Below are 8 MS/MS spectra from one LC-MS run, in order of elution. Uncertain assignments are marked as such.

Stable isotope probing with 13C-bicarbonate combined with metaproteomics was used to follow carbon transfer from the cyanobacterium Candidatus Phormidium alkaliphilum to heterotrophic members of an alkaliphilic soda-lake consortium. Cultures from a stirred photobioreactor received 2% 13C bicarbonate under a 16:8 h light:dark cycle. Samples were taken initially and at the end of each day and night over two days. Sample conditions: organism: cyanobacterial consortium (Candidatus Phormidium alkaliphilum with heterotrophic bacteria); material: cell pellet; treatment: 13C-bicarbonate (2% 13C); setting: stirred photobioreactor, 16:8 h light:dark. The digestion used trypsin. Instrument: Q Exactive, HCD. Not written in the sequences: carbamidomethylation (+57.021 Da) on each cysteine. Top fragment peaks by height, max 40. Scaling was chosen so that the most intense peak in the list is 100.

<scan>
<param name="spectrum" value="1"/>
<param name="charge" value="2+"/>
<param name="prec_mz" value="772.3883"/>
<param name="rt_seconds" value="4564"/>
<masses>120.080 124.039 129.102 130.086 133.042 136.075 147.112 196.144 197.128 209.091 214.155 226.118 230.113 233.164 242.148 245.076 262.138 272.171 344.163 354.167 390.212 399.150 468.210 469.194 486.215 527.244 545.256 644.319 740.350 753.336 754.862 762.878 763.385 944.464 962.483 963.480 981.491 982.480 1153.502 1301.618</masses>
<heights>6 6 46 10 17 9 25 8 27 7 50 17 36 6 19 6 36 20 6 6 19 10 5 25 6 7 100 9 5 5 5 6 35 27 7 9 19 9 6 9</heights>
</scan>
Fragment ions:
y(1) +K: 147.112
y(2) +D: 262.138
y(5) +PAD: 545.256
y(6) +V: 644.319
y(9) +GDK: 944.464
y(12) +EDL: 1301.618
b(2) +QI: 242.148
b(4) +ED: 486.215
y(1)-H2O: 129.102
y(1)-NH3: 130.086
y(5)-H2O: 527.244
b(3)-NH3: 354.167
b(4)-H2O: 468.210
b(4)-NH3: 469.194
b(7)-H2O: 753.336
b(9)-NH3: 981.491
a(2): 214.155
precursor-H2O++: 762.878
VP internal: 197.128
ED internal: 245.076
PADD internal: 399.150
precursor-H2O++ iso1: 763.385
Ranking:
#1 QIEDLGDKVPADDK as its M+1 isotope, 0.99
Modifications: none | Elemental formula: C65H107N17O26 | Bond coverage: 7 of 13 | Observed mass: 1542.762 Da (M+1 peak) | Order not shown by the fragments: Q1-I2, E3-D4, G6-K8, P10-D12

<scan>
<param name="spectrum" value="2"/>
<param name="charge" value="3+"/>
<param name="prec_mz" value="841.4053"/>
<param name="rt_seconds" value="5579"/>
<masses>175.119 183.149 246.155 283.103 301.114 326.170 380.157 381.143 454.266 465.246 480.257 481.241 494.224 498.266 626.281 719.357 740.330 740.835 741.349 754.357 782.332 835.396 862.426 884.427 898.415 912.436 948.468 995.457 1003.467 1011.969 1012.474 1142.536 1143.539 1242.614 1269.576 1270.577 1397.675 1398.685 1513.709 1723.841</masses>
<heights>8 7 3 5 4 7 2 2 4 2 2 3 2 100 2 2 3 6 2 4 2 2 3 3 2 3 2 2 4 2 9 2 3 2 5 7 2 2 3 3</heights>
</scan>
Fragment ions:
y(1) +R: 175.119
y(4) +PPE: 498.266
y(8): 912.436
y(10) +ET: 1142.536
y(14)++: 835.396
b(3) +EGN: 301.114
b(6) +PID: 626.281
b(13)++: 754.357
b(18)++: 1011.969
y(4)-H2O: 480.257
y(4)-NH3: 481.241
b(3)-H2O: 283.103
b(4)-H2O: 380.157
b(4)-NH3: 381.143
b(5)-NH3: 494.224
b(18)-NH3++: 1003.467
PID internal: 326.170
PIDK internal: 454.266
b(18)++ iso1: 1012.474
y(10) iso1: 1143.539
Ranking:
#1 EGNPIDKPIYNHETGELDPPER as its M+2 isotope, 0.65
#2 EGNPIDKPIYN(+0.98)HETGELDPPER as its M+1 isotope, 0.25
A deamidated peptide is hard to tell from a heavier isotope of the unmodified one.
Observed mass: 2521.194 Da (M+2 peak)

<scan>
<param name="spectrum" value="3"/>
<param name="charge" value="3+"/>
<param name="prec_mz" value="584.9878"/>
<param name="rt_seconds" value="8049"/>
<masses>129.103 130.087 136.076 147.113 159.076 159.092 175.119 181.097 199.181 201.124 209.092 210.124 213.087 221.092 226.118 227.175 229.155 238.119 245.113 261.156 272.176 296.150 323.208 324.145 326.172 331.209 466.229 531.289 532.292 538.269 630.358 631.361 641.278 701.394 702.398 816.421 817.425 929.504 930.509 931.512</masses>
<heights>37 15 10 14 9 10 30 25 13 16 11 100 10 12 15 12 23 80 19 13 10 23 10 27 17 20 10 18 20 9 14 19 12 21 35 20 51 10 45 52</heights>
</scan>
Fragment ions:
y(1) +K: 147.113
y(2) +N: 261.156
b(2) +HW: 324.145
b(4) +IT: 538.269
y(1)-H2O: 129.103
y(1)-NH3: 130.087
a(2): 296.150
imm. W: 159.092
Ranking:
#1 HWITDVERVELLNK as its M+1 isotope, 0.80
Observed mass: 1751.942 Da (M+1 peak)

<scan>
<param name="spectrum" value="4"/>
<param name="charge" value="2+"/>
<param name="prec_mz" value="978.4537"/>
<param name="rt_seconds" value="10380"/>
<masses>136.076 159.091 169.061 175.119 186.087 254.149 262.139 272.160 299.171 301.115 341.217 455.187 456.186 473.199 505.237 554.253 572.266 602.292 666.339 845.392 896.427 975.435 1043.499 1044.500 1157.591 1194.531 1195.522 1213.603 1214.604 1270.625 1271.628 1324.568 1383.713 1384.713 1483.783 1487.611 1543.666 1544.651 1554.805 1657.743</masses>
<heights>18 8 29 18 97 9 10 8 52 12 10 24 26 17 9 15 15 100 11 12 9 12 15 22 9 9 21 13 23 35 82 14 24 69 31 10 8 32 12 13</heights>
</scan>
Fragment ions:
y(2) +DK: 262.139
y(4) +GW: 505.237
y(5) +P: 602.292
y(7) +GW: 845.392
b(2) +GQ: 186.087
b(3) +I: 299.171
b(2)-NH3: 169.061
PGWD internal: 456.186
imm. Y: 136.076
imm. W: 159.091
Ranking:
#1 GQILGYEGYEGWPGWDK as its M+1 isotope, 0.99
Modifications: none | Elemental formula: C92H123N21O27 | Bond coverage: 6 of 16 | Observed mass: 1954.893 Da (M+1 peak) | Order not shown by the fragments: G1-Q2, L4-E10, G11-W12, G14-W15, D16-K17

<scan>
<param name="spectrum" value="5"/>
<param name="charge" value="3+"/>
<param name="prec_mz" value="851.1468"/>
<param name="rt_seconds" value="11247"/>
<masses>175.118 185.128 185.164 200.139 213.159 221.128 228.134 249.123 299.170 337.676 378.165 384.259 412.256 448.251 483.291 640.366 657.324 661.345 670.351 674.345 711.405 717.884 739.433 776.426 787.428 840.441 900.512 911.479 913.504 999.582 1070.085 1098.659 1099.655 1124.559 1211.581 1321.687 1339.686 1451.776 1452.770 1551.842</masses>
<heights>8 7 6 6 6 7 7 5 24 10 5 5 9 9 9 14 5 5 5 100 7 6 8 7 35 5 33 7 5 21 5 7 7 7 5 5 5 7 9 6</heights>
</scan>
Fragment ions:
y(1) +R: 175.118
y(4) +SVS: 448.251
y(6) +PE: 674.345
y(6)++: 337.676
y(7) +L: 787.428
y(8) +I: 900.512
y(9) +V: 999.582
y(10) +V: 1098.659
b(2) +AI: 185.128
b(3) +N: 299.170
b(4) +I: 412.256
b(5) +A: 483.291
b(7) +LD: 711.405
b(8) +E: 840.441
b(9) +A: 911.479
b(14): 1451.776
y(6)-NH3: 657.324
a(4): 384.259
LV-CO internal: 185.164
IN-CO internal: 200.139
LV internal: 213.159
IN internal: 228.134
PKDSLV internal: 640.366
y(10) iso1: 1099.655
b(14) iso1: 1452.770
Ranking:
#1 AINIALDEAPKDSLVVILPESVSR as its M+2 isotope, 0.99
Modifications: none | Elemental formula: C113H193N29O37 | Bond coverage: 14 of 23 | Observed mass: 2550.419 Da (M+2 peak) | Order not shown by the fragments: A1-I2, L6-D7, P10-L14, P19-E20, S21-S23

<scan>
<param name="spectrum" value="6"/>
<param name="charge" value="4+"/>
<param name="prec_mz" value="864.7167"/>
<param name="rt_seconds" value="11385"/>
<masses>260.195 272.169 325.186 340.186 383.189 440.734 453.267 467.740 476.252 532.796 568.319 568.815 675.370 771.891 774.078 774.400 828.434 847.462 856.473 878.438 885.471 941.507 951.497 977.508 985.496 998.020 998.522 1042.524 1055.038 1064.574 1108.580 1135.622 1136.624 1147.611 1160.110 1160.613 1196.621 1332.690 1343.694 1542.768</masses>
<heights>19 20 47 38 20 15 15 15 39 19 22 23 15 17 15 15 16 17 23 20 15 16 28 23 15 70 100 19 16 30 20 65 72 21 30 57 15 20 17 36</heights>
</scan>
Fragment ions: nothing assigned
Ranking: none found
Observed mass: 3454.838 Da

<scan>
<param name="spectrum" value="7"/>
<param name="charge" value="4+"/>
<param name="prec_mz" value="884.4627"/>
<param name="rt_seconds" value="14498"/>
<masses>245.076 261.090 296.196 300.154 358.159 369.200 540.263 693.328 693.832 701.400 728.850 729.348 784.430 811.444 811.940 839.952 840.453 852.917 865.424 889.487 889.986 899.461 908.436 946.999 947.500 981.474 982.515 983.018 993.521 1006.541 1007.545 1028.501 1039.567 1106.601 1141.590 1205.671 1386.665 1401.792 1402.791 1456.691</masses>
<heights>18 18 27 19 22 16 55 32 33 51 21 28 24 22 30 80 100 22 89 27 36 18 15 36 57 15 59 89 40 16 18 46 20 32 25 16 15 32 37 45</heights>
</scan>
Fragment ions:
y(3) +HGR: 369.200
y(5) +GN: 540.263
y(8) +PLD: 865.424
y(9) +K: 993.521
y(10) +I: 1106.601
y(11) +V: 1205.671
y(13) +PV: 1401.792
y(13)++: 701.400
y(15)++ +GY: 811.444
y(16)++ +G: 839.952
y(17)++ +V: 889.487
y(18)++ +D: 946.999
y(19)++ +A: 982.515
b(7): 784.430
b(8) +D: 899.461
b(9) +E: 1028.501
b(10) +L: 1141.590
b(12)++ +ED: 693.328
b(13) +A: 1456.691
b(13)++: 728.850
DE internal: 245.076
PVV internal: 296.196
DAI internal: 300.154
LDE internal: 358.159
b(12)++ iso1: 693.832
b(13)++ iso1: 729.348
y(15)++ iso1: 811.940
y(16)++ iso1: 840.453
y(17)++ iso1: 889.986
y(18)++ iso1: 947.500
y(19)++ iso1: 983.018
y(13) iso1: 1402.791
Ranking:
#1 GTVIHYLDELEDAIADVGGYPVVIKPLDGNHGR as its M+2 isotope, 0.99
Modifications: none | Elemental formula: C158H246N42O50 | Bond coverage: 18 of 32 | Observed mass: 3533.822 Da (M+2 peak) | Order not shown by the fragments: G1-L7, E11-D12, G19-Y20, P21-V22, P26-D28, G29-N30, H31-R33

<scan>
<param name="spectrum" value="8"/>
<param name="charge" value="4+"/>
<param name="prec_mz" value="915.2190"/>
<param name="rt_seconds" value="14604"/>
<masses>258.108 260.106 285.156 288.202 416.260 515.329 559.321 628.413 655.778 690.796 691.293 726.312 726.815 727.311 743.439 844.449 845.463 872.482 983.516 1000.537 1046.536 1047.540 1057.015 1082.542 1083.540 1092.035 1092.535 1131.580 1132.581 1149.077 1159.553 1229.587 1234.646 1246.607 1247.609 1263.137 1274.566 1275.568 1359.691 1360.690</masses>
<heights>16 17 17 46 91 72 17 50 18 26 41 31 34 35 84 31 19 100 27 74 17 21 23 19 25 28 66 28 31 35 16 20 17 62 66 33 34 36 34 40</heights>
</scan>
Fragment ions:
y(2) +LR: 288.202
y(3) +Q: 416.260
y(4) +V: 515.329
y(5) +L: 628.413
y(6) +D: 743.439
y(7) +E: 872.482
y(8) +Q: 1000.537
y(9) +M: 1131.580
y(10) +D: 1246.607
y(11) +I: 1359.691
b(3) +ANV: 285.156
b(12): 1274.566
b(20)++: 1092.035
y(8)-NH3: 983.516
y(10)-NH3: 1229.587
b(7)-NH3: 727.311
EQ internal: 258.108
MQ internal: 260.106
b(20)++ iso1: 1092.535
y(9) iso1: 1132.581
y(10) iso1: 1247.609
b(12) iso1: 1275.568
y(11) iso1: 1360.690
Ranking:
#1 ANVNDMVSKAEDPEKILEQAIIDMQEDLVQLR as its M+3 isotope, 0.70
#2 ANVNDMVSKAEDPEKILEQ(+0.98)AIIDMQEDLVQLR as its M+2 isotope, 0.15
#3 ANVN(+0.98)DMVSKAEDPEKILEQAIIDMQEDLVQLR as its M+2 isotope, 0.05
A deamidated peptide is hard to tell from a heavier isotope of the unmodified one.
Observed mass: 3656.847 Da (M+3 peak)